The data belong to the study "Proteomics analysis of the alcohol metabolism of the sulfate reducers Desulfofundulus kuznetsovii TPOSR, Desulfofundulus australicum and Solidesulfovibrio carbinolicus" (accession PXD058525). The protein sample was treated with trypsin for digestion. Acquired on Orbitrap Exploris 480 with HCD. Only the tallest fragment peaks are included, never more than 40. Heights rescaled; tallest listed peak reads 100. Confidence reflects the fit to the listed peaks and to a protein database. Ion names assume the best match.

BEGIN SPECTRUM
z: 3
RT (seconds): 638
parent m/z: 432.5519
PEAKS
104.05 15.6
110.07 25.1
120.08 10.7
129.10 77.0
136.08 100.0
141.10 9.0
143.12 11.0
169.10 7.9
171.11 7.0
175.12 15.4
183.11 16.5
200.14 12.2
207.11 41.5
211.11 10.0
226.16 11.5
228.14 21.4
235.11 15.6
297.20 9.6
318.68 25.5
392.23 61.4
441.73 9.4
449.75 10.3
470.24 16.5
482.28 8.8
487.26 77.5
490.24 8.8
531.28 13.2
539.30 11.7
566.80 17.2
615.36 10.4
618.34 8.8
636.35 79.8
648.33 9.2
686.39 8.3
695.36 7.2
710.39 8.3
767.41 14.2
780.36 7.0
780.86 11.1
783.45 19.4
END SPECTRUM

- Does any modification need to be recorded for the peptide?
  Nope.

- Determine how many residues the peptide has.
  It contains 12 residues.

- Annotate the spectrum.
  m/z 136.08: immonium Y
m/z 487.26: y5
m/z 392.23: y8 2+
m/z 207.11: a2
m/z 783.45: y8
m/z 566.80: y11 2+
m/z 470.24: y5-NH3
m/z 235.11: b2
m/z 175.12: y1
m/z 531.28: y10 2+
m/z 200.14: internal AK
m/z 226.16: internal KP
m/z 615.36: y6
m/z 449.75: y9 2+
m/z 297.20: internal PAK
m/z 141.10: internal PA-CO
m/z 686.39: y7
m/z 169.10: internal PA

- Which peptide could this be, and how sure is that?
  {"YAYDPAKPAGSR": "near certain"}

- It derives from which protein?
  Multifunctional 2',3'-cyclic-nucleotide 2'-phosphodiesterase/5'-nucleotidase/3'-nucleotidase (C3Y92_01290, A0A4P6HHW5, Solidesulfovibrio carbinolicus), residues 444 to 455.

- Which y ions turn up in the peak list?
  y1, y5, y6, y7, y8, y9, y10 and y11.

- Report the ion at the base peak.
  The ion immonium Y gives the peak at m/z 136.08; it corresponds to the immonium ion of tyrosine.